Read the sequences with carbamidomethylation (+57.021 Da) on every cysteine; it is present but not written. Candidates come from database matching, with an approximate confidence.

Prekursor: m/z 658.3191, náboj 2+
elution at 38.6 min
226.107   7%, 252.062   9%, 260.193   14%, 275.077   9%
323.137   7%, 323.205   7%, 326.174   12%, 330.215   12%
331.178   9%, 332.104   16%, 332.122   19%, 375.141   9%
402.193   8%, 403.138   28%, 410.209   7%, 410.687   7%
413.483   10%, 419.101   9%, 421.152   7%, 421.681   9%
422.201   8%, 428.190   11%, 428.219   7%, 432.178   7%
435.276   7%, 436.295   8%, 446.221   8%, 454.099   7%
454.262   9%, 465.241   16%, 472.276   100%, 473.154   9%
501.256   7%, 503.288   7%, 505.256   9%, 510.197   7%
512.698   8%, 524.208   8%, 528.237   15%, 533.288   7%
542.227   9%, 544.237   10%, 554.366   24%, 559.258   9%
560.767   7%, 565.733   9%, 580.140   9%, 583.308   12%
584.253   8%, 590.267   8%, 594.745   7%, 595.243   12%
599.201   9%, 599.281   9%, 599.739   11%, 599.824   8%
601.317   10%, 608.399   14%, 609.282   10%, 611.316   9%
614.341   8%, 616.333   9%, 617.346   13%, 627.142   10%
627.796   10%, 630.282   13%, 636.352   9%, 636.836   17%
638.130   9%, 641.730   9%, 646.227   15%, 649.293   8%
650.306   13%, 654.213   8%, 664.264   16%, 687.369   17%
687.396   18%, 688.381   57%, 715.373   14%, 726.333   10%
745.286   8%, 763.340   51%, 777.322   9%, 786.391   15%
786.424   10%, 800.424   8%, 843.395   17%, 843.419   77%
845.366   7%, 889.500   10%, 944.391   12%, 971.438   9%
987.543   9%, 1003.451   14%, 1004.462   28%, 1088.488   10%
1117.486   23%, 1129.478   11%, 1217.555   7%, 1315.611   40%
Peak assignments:
y2 +LK 260.193
y4 +PD 472.276
y5 +E 601.317
y6 +N 715.373
y7 +A 786.391
y8 +G 843.419
y9 +C 1003.451
y10 +N 1117.486
y10^2 559.258
y4-18 454.262
y5-18 583.308
b6-17 584.253
internal NCG 332.104
internal NCGA 403.138
ID: VVNCGANEPDLK
Confidence: 0.99
Molecular formula: C54H90N16O20S
Bond coverage: 8 of 11
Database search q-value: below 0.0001
Organism: Schizosaccharomyces pombe
Order not fixed by the main ion series: P9-D10, L11-K12

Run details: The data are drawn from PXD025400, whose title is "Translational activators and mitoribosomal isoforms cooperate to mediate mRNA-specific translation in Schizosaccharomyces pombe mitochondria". The sample was prepared from Schizosaccharomyces pombe 927. The study identifies translational activators (Cbp7, Cbp8) and partners controlling Cytb and Cox1 synthesis in fission yeast mitochondria. cMyc-tagged Cbp7, Mrh5 and Ppr4 were immunoprecipitated from mitochondrial extracts, with an untagged wild type as control, and co-purifying proteins were identified by LC-MS/MS. Conditions of this sample: material: mitochondria; extract: anti-cMyc immunoprecipitate. Peptides were produced with trypsin as the protease. Acquisition instrument: timsTOF Pro.